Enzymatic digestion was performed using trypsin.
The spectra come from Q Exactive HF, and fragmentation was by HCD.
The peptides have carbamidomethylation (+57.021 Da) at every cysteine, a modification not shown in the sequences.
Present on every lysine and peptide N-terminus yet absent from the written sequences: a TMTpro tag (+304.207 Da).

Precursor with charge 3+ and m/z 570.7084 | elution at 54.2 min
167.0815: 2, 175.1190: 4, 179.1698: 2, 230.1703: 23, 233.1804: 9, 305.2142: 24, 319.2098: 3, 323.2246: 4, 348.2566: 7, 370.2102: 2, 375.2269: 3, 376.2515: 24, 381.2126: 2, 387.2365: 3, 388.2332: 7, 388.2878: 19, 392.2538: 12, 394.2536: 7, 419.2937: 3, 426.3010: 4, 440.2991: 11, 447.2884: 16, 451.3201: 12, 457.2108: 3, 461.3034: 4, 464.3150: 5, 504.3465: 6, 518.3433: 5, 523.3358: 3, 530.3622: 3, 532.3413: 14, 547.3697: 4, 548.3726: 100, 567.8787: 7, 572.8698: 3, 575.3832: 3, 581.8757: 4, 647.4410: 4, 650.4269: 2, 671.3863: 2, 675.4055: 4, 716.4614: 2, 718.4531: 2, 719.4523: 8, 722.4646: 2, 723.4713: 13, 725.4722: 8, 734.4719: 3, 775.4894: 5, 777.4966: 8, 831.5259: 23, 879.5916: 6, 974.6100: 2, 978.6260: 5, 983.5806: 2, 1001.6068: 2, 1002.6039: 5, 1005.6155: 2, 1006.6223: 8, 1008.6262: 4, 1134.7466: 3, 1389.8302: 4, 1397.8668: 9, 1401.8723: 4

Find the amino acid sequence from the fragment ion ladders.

The precursor is at m/z 570.7084, its charge is 3+, and its neutral mass is 1709.103 Da.

The y series is read from the C-terminus and starts from water plus a proton (19.018):
y1 451.3201: +432.3023 = K(+304.21)
y2 548.3726: +97.0525 = P
y3 647.4410: +99.0684 = V
y4 734.4719: +87.0309 = S
y5 831.5259: +97.0540 = P
End of the y ladder to MH+: 878.58 = a gap of unknown composition

The b series is read from the N-terminus and starts from a proton (1.007):
b1 376.2515: +375.2442 = A with the terminal +304.21
b2 447.2884: +71.0369 = A
b3 879.5916: +432.3032 = K(+304.21)

We match the spectrum to AAKPSVPK, calculated mass 1709.102 Da.

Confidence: near certain, 99%
Interpreted peaks: 451.3201 y1, 548.3726 y2, 647.4410 y3, 734.4719 y4, 831.5259 y5, 376.2515 b1, 447.2884 b2, 879.5916 b3, 440.2991 b3++, 532.3413 b5++, 581.8757 b6++, 530.3622 y2-H2O, 716.4614 y4-H2O, 523.3358 b5-H2O++, 572.8698 b6-H2O++, 348.2566 a1, 419.2937 a2, 381.2126 internal PSVP, 504.3465 internal AK, 305.2142 cleaved tag